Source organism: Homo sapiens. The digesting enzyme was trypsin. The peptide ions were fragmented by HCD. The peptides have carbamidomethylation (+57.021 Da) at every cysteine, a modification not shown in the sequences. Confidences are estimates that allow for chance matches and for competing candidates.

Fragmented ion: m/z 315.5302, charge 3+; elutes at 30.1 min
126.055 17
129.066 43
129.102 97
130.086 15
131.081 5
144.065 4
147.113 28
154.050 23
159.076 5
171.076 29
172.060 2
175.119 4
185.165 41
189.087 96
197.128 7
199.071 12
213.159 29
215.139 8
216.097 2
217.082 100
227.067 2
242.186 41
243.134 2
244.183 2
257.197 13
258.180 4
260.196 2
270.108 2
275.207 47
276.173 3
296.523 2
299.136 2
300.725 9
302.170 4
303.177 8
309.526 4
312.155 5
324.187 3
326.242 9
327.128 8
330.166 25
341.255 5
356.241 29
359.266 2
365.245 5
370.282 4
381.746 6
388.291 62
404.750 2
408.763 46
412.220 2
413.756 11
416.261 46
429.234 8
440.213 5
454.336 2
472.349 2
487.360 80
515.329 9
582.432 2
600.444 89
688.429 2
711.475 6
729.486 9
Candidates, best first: {"GASEIVLKK": "almost certain, 99%"}
Theoretical neutral mass: 943.5702 Da | Bond coverage: 8 of 8 | Protein: Plasma membrane calcium-transporting ATPase 2 (ATP2B2, Q01814) | Position in protein: 626-634 | Organism: Homo sapiens | Neutral mass: 943.569 Da | Order not fixed by the main ion series: none
Fragment annotation: b2 = 129.07, y1-18 = 129.10, y1-17 = 130.09, internal AS-28 = 131.08, y1 = 147.11, internal AS = 159.08, internal IV-28 = 185.17, internal SE-28 = 189.09, internal SE-18 = 199.07, internal IV = 213.16, internal EI-28 = 215.14, b3 = 216.10, internal SE = 217.08, internal LK = 242.19, internal EI = 243.13, y4^2 = 244.18, y2-18 = 257.20, y2-17 = 258.18, y2 = 275.21, y8^3 = 296.52, y5^2 = 300.73, precursor-18^3 = 309.53, internal SEI-18 = 312.16, internal IVL = 326.24, b4-18 = 327.13, internal SEI = 330.17, internal VLK = 341.26, y6-18^2 = 356.24, y6^2 = 365.25, y3-18 = 370.28, y3 = 388.29, y7^2 = 408.76, internal SEIV = 429.23, b5-18 = 440.21, internal IVLK = 454.34, y4 = 487.36, y5 = 600.44, y6-18 = 711.48, y6 = 729.49